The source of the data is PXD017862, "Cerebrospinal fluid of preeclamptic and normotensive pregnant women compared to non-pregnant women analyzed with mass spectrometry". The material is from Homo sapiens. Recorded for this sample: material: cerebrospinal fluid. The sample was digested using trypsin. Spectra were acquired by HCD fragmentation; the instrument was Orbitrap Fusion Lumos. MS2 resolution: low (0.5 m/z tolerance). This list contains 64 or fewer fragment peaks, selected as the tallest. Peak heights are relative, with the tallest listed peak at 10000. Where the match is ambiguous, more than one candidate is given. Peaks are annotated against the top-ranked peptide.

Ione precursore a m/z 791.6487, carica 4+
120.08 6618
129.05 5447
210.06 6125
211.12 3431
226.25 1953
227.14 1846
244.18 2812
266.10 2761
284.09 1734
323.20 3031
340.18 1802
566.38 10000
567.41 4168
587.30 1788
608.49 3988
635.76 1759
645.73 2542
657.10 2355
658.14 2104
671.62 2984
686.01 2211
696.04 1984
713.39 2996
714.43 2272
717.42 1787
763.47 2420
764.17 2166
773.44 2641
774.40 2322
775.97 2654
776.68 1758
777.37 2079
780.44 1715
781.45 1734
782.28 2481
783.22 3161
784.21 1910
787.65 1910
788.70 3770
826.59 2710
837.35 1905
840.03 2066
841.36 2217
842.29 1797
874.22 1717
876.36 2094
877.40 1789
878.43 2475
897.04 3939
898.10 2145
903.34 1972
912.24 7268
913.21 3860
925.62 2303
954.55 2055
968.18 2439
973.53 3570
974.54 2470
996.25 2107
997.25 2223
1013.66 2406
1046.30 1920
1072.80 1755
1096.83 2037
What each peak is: {"y2+": 244.18, "y5+": 566.38, "y6+": 713.39, "y7+": 826.59, "y8+": 973.53, "y9+": 1072.80, "y13++": 686.01, "y17++": 912.24, "y17+++": 608.49, "y19++": 996.25, "b7+": 773.44, "b8+": 876.36, "b11++": 587.30, "b12++": 635.76, "b13++": 671.62, "b16++": 841.36, "b19++": 954.55, "y1-H2O+": 129.05, "immonium F": 120.08, "y5+ isotope": 567.41, "y8+ isotope": 974.54}
Match: SCDKTHTCPPCPAPELLGGPSVFLFPPKPK
Match probability: 0.99
Not ruled out: none
Modifications: none
Chemical formula: C144H223N35O39S3
Calculated monoisotopic mass: 3162.5705 Da
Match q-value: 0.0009
Measured neutral mass: 3162.566 Da
Order taken from the database: S1-T7, P9-C11, P14-L16, P20-S21, P26-K28, P29-K30